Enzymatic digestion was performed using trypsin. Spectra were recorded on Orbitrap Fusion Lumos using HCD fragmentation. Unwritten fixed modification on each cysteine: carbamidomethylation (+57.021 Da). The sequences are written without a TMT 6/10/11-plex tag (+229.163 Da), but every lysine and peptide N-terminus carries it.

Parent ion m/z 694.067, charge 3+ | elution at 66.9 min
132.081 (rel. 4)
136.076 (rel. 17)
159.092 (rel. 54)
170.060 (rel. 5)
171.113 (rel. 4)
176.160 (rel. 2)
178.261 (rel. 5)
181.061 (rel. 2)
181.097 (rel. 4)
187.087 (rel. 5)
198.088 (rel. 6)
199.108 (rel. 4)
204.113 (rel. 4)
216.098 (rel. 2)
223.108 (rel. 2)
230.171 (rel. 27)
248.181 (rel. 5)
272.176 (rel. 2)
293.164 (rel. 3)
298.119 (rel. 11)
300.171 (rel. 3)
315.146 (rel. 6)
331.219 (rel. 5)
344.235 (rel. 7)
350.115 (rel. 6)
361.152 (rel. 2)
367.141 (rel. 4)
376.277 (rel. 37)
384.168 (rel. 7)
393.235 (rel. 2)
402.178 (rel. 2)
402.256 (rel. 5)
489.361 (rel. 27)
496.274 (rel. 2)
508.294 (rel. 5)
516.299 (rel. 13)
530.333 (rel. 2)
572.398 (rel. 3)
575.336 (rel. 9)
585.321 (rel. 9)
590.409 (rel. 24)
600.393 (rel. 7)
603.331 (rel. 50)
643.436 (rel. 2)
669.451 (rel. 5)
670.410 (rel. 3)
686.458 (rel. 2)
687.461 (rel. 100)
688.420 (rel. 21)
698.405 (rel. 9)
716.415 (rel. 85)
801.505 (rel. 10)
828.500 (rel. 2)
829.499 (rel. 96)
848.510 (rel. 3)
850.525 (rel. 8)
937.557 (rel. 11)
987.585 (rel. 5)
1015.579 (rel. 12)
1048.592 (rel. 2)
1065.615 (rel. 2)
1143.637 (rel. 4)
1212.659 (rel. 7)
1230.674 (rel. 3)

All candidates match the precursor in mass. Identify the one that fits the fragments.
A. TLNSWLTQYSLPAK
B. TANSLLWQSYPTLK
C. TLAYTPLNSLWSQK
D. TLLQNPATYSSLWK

B - TANSLLWQSYPTLK. The matched b and y ions number 2 for A, 17 for B, 2 for C and 2 for D.

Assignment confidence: very high
Peak assignments: 136.076 (immonium Y) | 159.092 (immonium W) | 171.113 (int PT-CO) | 181.097 (int PT-H2O) | 198.088 (int QS-H2O) | 199.108 (int PT) | 216.098 (int QS) | 230.171 (tag ion) | 272.176 (int LW-CO) | 300.171 (int LW) | 315.146 (int WQ) | 331.219 (b1) | 344.235 (y4^2+) | 376.277 (y1) | 384.168 (int WQS-H2O) | 402.178 (int WQS) | 402.256 (b2) | 489.361 (y2) | 516.299 (b3) | 572.398 (y3-H2O) | 575.336 (a4) | 585.321 (b4-H2O) | 590.409 (y3) | 603.331 (b4) | 669.451 (y4-H2O) | 687.461 (y4) | 688.420 (a5) | 698.405 (b5-H2O) | 716.415 (b5) | 801.505 (a6) | 829.499 (b6) | 850.525 (y5) | 937.557 (y6) | 987.585 (a7) | 1015.579 (b7) | 1048.592 (y7-NH3) | 1065.615 (y7) | 1143.637 (b8) | 1212.659 (b9-H2O) | 1230.674 (b9)